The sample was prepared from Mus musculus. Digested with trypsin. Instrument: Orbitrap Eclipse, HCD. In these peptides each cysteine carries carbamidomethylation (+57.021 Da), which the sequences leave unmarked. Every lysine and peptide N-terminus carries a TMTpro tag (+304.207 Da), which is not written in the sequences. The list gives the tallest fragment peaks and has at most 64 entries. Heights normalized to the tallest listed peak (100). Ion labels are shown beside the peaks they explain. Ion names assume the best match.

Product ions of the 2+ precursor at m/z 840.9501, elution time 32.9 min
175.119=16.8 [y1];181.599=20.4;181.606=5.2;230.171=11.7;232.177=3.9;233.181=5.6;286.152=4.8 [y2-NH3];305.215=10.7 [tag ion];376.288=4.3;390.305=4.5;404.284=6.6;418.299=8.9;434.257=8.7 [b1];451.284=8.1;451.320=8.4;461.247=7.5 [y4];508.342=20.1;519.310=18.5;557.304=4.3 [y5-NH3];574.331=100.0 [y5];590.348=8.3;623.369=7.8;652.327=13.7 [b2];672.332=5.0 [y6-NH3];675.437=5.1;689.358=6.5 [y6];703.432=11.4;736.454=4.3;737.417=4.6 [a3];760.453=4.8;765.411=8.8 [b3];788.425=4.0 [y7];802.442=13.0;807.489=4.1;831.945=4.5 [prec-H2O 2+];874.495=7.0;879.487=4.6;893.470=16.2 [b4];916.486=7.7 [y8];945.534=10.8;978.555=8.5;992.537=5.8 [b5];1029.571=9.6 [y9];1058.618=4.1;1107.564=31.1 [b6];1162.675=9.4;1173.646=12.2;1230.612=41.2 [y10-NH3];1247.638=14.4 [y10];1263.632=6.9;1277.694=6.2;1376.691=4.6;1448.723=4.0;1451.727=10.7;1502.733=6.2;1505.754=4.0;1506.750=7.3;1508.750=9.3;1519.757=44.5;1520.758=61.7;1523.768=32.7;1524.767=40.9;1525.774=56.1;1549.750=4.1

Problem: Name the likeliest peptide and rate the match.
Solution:
1) EW(+31.99)LQVDLGTQR (prob. 90%)

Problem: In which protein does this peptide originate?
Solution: Lactadherin (Mfge8, P21956), residues 365 to 375.

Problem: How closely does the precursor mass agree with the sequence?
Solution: Calculated m/z 840.9474 implies an error of +3.2 ppm.

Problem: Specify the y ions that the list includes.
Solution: y1, y4, y5, y6, y7, y8, y9 and y10.

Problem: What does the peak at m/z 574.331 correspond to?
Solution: mz=574.331; ion=y5; description=the last 5 residues (LGTQR), charge 1+